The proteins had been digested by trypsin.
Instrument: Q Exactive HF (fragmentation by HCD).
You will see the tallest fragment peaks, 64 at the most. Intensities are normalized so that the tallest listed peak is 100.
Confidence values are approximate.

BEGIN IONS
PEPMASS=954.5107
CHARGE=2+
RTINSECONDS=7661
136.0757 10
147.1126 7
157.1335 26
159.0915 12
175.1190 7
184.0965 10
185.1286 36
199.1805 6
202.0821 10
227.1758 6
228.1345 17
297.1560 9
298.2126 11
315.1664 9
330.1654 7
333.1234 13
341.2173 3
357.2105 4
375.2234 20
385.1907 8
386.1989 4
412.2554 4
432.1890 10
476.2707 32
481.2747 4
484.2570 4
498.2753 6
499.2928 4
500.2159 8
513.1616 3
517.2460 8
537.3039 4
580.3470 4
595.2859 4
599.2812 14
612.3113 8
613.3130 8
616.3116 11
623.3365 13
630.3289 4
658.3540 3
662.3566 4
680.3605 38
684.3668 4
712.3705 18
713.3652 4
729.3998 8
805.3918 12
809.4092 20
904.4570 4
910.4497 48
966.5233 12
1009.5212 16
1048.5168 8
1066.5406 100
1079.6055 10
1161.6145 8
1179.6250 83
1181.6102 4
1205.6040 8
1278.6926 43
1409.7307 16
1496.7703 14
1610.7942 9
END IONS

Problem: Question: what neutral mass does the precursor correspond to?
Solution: Subtract 1.00728 from the m/z and multiply the result by 2: 1907.007 Da.

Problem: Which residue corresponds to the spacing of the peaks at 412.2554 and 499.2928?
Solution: Delta = 87.0374; match: serine (S) (residue mass 87.0320).

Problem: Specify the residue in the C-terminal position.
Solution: Residue: lysine (K).

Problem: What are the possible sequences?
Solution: ALLNSMVIGVTEGFTK[Succinyl]K
P(correct): 0.90

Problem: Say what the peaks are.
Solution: y9 = 1066.5406; y10 = 1179.6250; y7 = 910.4497; y11 = 1278.6926; y5 = 680.3605; b2 = 185.1286; y3 = 476.2707; a2 = 157.1335; y2 = 375.2234; y6 = 809.4092; b7-NH3 = 712.3705; internal LN = 228.1345; y12 = 1409.7307; y8 = 1009.5212; y13 = 1496.7703; y4 = 623.3365; internal NSM = 333.1234; b3 = 298.2126; internal NS = 202.0821; internal NSMV = 432.1890; y14 = 1610.7942; internal LNS = 315.1664; internal LNS-H2O = 297.1560; b6-H2O = 612.3113; y10-H2O = 1161.6145; b7 = 729.3998; y1 = 147.1126; internal TK[Succinyl] = 330.1654; internal LL = 227.1758; internal LL-CO = 199.1805; b4 = 412.2554; y5-H2O = 662.3566; b5-H2O = 481.2747; b5 = 499.2928; b6 = 630.3289; y2-H2O = 357.2105; internal LLN = 341.2173

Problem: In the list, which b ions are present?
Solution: b2, b3, b4, b5, b6 and b7.